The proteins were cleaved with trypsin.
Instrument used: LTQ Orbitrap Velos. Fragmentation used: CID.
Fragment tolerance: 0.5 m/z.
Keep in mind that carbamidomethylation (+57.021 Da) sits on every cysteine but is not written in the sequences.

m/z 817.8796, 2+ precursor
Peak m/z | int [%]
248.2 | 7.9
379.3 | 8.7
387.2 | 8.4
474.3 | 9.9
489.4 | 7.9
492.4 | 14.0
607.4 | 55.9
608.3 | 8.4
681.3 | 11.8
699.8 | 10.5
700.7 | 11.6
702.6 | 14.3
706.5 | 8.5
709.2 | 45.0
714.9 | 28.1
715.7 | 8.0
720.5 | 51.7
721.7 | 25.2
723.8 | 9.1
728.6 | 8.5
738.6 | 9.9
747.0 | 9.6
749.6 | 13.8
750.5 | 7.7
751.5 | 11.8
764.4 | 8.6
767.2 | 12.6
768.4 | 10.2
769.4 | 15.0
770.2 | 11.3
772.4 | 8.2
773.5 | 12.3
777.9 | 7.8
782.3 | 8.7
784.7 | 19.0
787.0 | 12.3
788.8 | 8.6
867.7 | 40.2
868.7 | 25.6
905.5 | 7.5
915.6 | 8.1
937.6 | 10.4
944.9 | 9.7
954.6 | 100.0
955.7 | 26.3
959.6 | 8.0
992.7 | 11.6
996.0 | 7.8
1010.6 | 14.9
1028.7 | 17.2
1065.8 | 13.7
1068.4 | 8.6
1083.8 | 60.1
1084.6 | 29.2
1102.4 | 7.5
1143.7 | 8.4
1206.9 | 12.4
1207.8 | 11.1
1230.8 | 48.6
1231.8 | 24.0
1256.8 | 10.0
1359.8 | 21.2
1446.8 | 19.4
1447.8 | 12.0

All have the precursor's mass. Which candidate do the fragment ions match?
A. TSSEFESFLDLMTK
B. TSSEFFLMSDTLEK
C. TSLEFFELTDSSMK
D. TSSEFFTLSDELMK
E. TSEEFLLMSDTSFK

The answer is TSSEFESFLDLMTK, option A. b and y ion matches: 19 for A, 7 for B, 4 for C, 7 for D and 3 for E.

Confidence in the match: very likely
Annotation:
m/z 379.3: y3
m/z 387.2: b4-H2O
m/z 474.3: y4-H2O
m/z 492.4: y4
m/z 607.4: y5
m/z 608.3: y5+i
m/z 681.3: b6
m/z 702.6: y6-H2O
m/z 720.5: y6
m/z 867.7: y7
m/z 868.7: y7+i
m/z 915.6: b8
m/z 954.6: y8
m/z 955.7: y8+i
m/z 1010.6: b9-H2O
m/z 1028.7: b9
m/z 1083.8: y9
m/z 1084.6: y9+i
m/z 1143.7: b10
m/z 1230.8: y10
m/z 1231.8: y10+i
m/z 1256.8: b11
m/z 1359.8: y11
m/z 1446.8: y12
m/z 1447.8: y12+i